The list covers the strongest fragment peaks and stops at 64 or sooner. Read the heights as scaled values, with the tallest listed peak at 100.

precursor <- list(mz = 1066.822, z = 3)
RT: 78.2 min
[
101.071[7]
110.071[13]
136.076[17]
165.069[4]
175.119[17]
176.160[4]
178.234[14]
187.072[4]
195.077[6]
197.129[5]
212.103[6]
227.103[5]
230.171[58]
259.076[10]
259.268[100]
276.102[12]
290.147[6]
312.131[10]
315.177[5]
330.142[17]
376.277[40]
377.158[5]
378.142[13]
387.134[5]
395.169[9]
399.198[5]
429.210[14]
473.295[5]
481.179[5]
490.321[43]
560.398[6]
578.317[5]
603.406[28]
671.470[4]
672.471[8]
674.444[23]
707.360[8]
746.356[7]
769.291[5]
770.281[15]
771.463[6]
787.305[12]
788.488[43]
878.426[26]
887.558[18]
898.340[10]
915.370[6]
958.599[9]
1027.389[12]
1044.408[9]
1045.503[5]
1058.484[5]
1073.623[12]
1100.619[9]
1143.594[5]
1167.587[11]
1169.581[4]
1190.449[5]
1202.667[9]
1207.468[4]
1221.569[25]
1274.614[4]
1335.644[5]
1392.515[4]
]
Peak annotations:
- a1, 101.071
- Imm-H, 110.071
- Imm-Y, 136.076
- DA internal, 187.072
- tag ion, 230.171
- QM[+15.9949] internal, 276.102
- y1, 376.277
- b3-H2O, 377.158
- b3-NH3, 378.142
- b3, 395.169
- y2-NH3, 473.295
- y2, 490.321
- y3, 603.406
- y4, 674.444
- b6-H2O, 769.291
- b6-NH3, 770.281
- y5-NH3, 771.463
- b6, 787.305
- y5, 788.488
- y6, 887.558
- b7-NH3, 898.340
- b7, 915.370
- y7, 958.599
- b8-NH3, 1027.389
- b8, 1044.408
- y8, 1073.623
- b9-NH3, 1190.449
- y9, 1202.667
- b9, 1207.468
- b11-NH3, 1392.515
Ranked matches:
1. QEHYNDQEYSDAQM[+15.9949]QLEDAVNALNK[+229.1629] (confidence 0.99)
Chemical formula: C131[13C]4H205N36[15N]O51S
Monoisotopic mass: 3197.4410 Da
Matched intensity: 55%
Bond coverage: 14 of 24
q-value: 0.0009
Protein: Uncharacterized protein YtzC (ytzC, O32073)
Position in protein: 31-55
Measured neutral mass: 3197.444 Da

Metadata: The origin of the sample is Bacillus subtilis PY79. Sample conditions: strain: PY79; material: mature spores; extract: high pH reversed-phase peptide fraction; fraction: 1. Cleaved with trypsin. The instrument in this experiment was Orbitrap Fusion.